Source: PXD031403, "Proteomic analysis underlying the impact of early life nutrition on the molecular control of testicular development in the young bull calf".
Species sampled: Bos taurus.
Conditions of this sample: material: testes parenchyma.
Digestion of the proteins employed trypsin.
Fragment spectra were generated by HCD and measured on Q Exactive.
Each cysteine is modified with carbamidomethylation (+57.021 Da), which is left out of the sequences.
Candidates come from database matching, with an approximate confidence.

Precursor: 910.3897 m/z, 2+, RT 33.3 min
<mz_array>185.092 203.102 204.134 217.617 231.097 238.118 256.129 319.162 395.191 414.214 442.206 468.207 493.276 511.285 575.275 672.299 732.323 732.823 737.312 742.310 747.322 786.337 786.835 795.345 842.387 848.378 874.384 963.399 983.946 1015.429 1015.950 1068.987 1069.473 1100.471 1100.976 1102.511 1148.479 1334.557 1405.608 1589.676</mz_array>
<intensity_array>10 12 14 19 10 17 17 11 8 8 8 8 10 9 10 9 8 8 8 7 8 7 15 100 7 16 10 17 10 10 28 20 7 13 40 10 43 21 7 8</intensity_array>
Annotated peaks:
204.134 → y2
319.162 → y3
575.275 → y6
747.322 → y8
848.378 → y9
963.399 → y10
1148.479 → y12
1334.557 → y13
1405.608 → y14
1589.676 → y16
795.345 → y16++
231.097 → b2
672.299 → b6
786.337 → y16-H2O++
786.835 → y16-NH3++
468.207 → b5-H2O
203.102 → a2
185.092 → internal PS
238.118 → internal PSA-H2O
256.129 → internal PSA
442.206 → internal PSAW
Candidates:
#1 TEPSAWGQDTGDANAN(+0.98)GK: 98%
Elemental formula: C74H110N22O32; Calculated monoisotopic mass: 1818.7656 Da; Share of listed intensity explained: 60%; Backbone bonds with an ion: 10 of 17; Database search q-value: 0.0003; From protein: Metadherin (MTDH, A0A3Q1MQI0); Location: 318-335; Precursor neutral mass: 1818.765 Da